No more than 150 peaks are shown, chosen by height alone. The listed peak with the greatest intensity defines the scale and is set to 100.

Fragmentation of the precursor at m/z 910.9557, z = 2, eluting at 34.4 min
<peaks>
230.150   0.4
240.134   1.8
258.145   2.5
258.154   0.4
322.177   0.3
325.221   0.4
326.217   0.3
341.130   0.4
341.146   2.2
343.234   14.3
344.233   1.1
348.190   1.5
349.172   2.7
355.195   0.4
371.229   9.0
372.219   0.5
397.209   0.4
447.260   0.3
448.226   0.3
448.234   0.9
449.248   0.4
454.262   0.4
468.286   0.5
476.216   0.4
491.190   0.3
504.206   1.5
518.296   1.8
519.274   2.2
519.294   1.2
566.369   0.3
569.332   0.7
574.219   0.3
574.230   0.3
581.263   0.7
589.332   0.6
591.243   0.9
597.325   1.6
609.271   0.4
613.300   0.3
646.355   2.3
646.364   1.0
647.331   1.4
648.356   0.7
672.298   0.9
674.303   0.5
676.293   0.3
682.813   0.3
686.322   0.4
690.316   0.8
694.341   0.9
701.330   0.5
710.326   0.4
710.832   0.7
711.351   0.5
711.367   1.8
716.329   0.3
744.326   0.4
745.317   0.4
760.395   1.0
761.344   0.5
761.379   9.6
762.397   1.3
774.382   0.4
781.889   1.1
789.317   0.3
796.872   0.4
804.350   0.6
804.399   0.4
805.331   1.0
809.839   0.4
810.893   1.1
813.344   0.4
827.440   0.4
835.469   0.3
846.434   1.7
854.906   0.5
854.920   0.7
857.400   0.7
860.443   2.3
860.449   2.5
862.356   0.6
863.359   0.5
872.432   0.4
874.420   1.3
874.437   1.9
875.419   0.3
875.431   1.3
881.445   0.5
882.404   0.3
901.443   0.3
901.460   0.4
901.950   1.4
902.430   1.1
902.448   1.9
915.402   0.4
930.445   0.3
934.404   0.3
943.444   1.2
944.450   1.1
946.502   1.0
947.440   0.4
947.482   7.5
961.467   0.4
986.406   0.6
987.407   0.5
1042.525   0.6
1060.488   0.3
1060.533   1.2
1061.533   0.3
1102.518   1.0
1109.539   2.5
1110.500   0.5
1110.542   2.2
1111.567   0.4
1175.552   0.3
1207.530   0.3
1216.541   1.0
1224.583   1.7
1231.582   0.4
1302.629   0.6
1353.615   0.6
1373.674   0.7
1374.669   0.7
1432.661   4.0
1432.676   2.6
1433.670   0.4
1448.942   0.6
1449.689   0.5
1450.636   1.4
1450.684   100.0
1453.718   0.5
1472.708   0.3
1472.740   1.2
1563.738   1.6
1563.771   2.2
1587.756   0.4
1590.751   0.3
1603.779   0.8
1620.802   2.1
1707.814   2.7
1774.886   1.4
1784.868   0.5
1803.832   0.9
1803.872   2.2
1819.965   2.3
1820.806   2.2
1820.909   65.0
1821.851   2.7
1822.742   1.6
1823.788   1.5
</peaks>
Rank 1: ISGIPENYSVN[+0.9840]GAAVNSK
Estimated confidence: 0.90
Could also be: ISGIPENYSVNGAAVN[+0.9840]SK, probability 0.10
Too few site-determining ions to place the modification firmly.
Modifications: deamidation on N11; Monoisotopic mass: 1819.8952 Da; Error: +0.9 ppm; Intensity explained: 76%; Bonds covered: 16 of 17; Precursor neutral mass: 1819.897 Da; Residues the ladder does not order: S17-K18
Fragment assignments (best match): 230.150 = a3+; 240.134 = b3-H2O+; 258.145 = b3+; 341.146 = PEN internal; 343.234 = a4+; 348.190 = y3+; 355.195 = SGIP internal; 371.229 = b4+; 397.209 = GIPE internal; 447.260 = y4+; 468.286 = b5+; 504.206 = PENY internal; 518.296 = y5+; 519.294 = y5+ isotope; 569.332 = a6+; 589.332 = y6+; 591.243 = PENYS internal; 597.325 = b6+; 646.355 = y7+; 690.316 = PENYSV internal; 694.341 = b7-NH3+; 711.367 = b7+; 761.379 = y8+; 810.893 = y16++; 846.434 = a8+; 857.400 = b8-NH3+; 860.449 = y9+; 874.437 = b8+; 901.950 = parent-H2O++; 902.448 = parent-NH3++; 930.445 = y10-NH3+; 943.444 = b9-H2O+; 944.450 = b9-H2O+ isotope; 947.482 = y10+; 961.467 = b9+; 1042.525 = b10-H2O+; 1060.533 = b10+; 1061.533 = b10+ isotope; 1175.552 = b11+; 1224.583 = y12+; 1353.615 = y13+; 1432.676 = y14-H2O+; 1433.670 = y14-H2O+ isotope; 1450.684 = y14+; 1563.771 = y15+; 1587.756 = b16+; 1603.779 = y16-NH3+; 1620.802 = y16+; 1707.814 = y17+; 1820.909 = parent+

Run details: The specimen is from Chryseobacterium nematophagum. Recorded for this sample: material: culture supernatant (secreted proteins); genotype: wild type; time: overnight culture; extract: TCA precipitation. The digesting enzyme was trypsin. Recorded on timsTOF HT.